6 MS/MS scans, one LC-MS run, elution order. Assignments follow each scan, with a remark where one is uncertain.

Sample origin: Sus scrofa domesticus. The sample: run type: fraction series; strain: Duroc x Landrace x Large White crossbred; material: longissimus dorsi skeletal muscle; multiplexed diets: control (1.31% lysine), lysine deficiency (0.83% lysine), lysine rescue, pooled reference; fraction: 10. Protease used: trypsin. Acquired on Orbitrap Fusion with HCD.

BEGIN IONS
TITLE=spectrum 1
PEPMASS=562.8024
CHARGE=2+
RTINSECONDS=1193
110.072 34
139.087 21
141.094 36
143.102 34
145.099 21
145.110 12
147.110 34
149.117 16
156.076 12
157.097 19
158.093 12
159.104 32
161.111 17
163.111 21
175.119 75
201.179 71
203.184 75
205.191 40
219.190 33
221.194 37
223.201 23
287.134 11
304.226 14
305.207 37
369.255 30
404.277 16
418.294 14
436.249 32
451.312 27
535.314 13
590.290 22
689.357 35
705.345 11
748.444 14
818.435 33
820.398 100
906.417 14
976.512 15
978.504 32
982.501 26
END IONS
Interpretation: (+304.21)-MVSAQER - 90%
Chemical formula: C39[13C]7H81N14[15N]O15S; Precursor mass error: -5.3 ppm; Order not shown by the fragments: S3-E6
Explained peaks:
- y1+, 175.12
- y6+, 689.36
- b1+, 436.25
- y5+, 590.29
- b2+, 535.31
- y1-NH3+, 158.09
- y2-NH3+, 287.13

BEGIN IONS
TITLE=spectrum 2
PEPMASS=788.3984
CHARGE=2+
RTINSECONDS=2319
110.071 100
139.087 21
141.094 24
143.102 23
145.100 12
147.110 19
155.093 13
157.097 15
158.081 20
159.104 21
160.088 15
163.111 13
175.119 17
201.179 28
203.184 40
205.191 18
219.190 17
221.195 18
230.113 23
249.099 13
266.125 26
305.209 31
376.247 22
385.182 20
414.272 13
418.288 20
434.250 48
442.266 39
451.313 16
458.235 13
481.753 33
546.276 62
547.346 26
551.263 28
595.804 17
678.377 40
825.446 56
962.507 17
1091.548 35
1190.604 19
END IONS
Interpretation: (+304.21)-ELMFHEVHQT picked at isotope +1 - 99%
Chemical formula: C63[13C]7H107N18[15N]O20S; Order not shown by the fragments: H8-T10
Explained peaks:
- immonium H, 110.07
- b6++, 546.28
- b4+, 825.45
- b1+, 434.25
- b3+, 678.38
- b6+, 1091.55
- b5++, 481.75
- intact tag, 305.21
- int HQ, 266.13
- b2+, 547.35
- y2-H2O+, 230.11
- y3+, 385.18
- b7+, 1190.60
- b7++, 595.80
- b5+, 962.51

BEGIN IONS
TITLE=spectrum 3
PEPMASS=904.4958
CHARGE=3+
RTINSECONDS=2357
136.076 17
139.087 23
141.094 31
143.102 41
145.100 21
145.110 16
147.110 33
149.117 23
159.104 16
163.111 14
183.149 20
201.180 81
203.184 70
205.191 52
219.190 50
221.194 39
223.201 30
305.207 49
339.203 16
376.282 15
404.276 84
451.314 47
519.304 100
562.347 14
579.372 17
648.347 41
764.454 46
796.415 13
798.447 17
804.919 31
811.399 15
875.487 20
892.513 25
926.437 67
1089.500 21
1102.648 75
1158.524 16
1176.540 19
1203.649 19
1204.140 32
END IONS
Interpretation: (+304.21)-VDEYDYSK(+304.21)PIQGQQK(+304.21) picked at isotope +1 - 99%
Chemical formula: C100[13C]21H192N29[15N]3O37; Order not shown by the fragments: Y4-D5, P9-I10, G12-Q13
Explained peaks:
- b2+, 519.30
- b1+, 404.28
- y7+, 1102.65
- b5+, 926.44
- y1+, 451.31
- y4+, 764.45
- b3+, 648.35
- b8++, 804.92
- y5+, 892.51
- b6+, 1089.50
- y5-NH3+, 875.49
- b7+, 1176.54
- immonium Y, 136.08
- y2+, 579.37
- int PIQ, 339.20
- b7-H2O+, 1158.52
- a1+, 376.28
- y2-NH3+, 562.35
- b8-NH3++, 796.42

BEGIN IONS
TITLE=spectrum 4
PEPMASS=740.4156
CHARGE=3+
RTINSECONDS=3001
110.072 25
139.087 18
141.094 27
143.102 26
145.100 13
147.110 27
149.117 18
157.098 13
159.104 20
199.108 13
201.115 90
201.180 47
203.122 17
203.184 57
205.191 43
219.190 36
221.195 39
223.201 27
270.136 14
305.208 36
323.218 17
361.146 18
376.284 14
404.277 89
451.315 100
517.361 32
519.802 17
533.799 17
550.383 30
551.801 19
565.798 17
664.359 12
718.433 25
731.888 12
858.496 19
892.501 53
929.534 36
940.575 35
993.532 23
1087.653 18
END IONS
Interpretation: (+304.21)-VLSNM(+15.99)GAHFGGYLVK(+304.21) picked at isotope +2 - 99%
Chemical formula: C87[13C]14H161N25[15N]2O26S; Protein: Troponin T, slow skeletal muscle (TNNT1, Q75ZZ6); Order not shown by the fragments: S3-N4, M5-A7, G10-L13
Explained peaks:
- y1+, 451.32
- b1+, 404.28
- intact tag, 305.21
- b7-CH4SO+, 929.53
- y6+, 940.58
- b2+, 517.36
- y2+, 550.38
- b4+, 718.43
- immonium H, 110.07
- b7+, 993.53
- b6-CH4SO+, 858.50
- y7+, 1087.65
- b8++, 565.80
- a1+, 376.28

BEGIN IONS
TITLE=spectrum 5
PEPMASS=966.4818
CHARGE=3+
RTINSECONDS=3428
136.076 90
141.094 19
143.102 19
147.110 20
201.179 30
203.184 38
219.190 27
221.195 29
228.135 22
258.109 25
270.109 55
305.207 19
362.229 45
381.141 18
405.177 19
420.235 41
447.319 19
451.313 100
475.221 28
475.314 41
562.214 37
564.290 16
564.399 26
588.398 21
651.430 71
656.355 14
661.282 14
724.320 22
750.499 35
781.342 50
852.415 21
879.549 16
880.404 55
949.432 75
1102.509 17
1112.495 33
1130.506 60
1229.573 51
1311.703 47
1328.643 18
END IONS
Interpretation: (+304.21)-DGSC(+57.02)GVSYVVQEPGDYEVSIK(+304.21) picked at isotope +1 - 90% / (+304.21)-DGSC(+57.02)GVSYVVQ(+0.98)EPGDYEVSIK(+304.21) - 10%
Chemical formula: C112[13C]14H198N30[15N]2O43S; Order not shown by the fragments: G2-S3, S7-Y8, Q11-E12, P13-Y16
Explained peaks, assuming the first:
- y1+, 451.31
- immonium Y, 136.08
- b7-H2O+, 949.43
- y3+, 651.43
- b8+, 1130.51
- int PGD, 270.11
- b6+, 880.40
- b9+, 1229.57
- b5+, 781.34
- y9+, 1311.70
- b1+, 420.24
- int PGDYE, 562.21
- y4+, 750.50
- b8-H2O+, 1112.50
- y2+, 564.40
- int QE, 258.11
- b4+, 724.32
- int VQ, 228.14
- a6+, 852.42
- b10+, 1328.64
- a8+, 1102.51
- y5+, 879.55
- b3+, 564.29
- int PGDYEV, 661.28
- y9++, 656.36

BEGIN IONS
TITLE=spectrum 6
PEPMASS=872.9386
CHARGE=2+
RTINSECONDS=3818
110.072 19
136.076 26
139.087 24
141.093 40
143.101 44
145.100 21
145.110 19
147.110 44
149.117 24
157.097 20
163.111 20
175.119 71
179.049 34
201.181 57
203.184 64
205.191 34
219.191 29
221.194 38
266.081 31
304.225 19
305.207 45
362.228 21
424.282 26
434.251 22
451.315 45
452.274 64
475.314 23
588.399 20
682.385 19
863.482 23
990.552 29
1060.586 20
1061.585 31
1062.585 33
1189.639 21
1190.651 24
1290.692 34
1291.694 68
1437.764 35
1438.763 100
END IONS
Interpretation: (+304.21)-GILGYTEDQVVSC(+57.02) - 35%
Explained peaks:
- y1+, 179.05
- y2+, 266.08
- immonium Y, 136.08
- b2+, 475.31
- b1+, 362.23
- b3+, 588.40